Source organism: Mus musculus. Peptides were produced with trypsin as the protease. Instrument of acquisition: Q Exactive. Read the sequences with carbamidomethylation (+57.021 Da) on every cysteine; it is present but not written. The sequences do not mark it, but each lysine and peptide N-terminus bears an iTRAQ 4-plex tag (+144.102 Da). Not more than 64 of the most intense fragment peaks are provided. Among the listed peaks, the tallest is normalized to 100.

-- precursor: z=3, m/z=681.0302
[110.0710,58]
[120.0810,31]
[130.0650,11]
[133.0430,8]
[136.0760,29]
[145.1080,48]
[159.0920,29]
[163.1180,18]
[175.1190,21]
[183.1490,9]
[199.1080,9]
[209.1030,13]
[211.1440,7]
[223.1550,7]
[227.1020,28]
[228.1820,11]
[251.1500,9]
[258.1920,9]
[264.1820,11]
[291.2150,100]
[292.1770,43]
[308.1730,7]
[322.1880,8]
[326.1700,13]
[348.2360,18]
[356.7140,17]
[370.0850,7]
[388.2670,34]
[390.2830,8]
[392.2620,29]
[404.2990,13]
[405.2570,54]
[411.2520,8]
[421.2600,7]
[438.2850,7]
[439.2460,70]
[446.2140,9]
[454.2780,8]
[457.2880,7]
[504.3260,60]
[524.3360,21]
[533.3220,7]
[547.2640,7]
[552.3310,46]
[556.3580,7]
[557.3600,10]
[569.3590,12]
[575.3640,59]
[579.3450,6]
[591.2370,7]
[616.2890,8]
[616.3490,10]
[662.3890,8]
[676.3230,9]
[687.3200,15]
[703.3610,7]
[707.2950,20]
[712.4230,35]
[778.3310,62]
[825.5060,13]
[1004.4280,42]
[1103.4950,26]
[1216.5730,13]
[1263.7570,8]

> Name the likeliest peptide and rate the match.
WDTCAPEVILHAVGGK
Reliability: secure
Next best: none found

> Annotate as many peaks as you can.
{"imm H": 110.0710, "imm C(cam)": 133.0430, "whole tag": 145.1080, "imm W": 159.0920, "int PE-28": 199.1080, "int HA": 209.1030, "int LH-28": 223.1550, "int PE": 227.1020, "int LH": 251.1500, "y1": 291.2150, "int HAV": 308.1730, "int LHA": 322.1880, "int PEV": 326.1700, "y2": 348.2360, "y6^2": 356.7140, "y3": 405.2570, "b2": 446.2140, "y4": 504.3260, "b3": 547.2640, "y5": 575.3640, "b4": 707.2950, "y6": 712.4230, "b5": 778.3310, "y7": 825.5060, "b7": 1004.4280, "b8": 1103.4950, "b9": 1216.5730, "y11": 1263.7570}

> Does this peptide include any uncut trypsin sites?
Count: 0.

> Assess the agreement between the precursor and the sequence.
Error -0.9 ppm vs. calculated m/z 681.0308.

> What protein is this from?
3'(2'),5'-bisphosphate nucleotidase 1 (Bpnt1, Q9Z0S1), residues 246 to 261.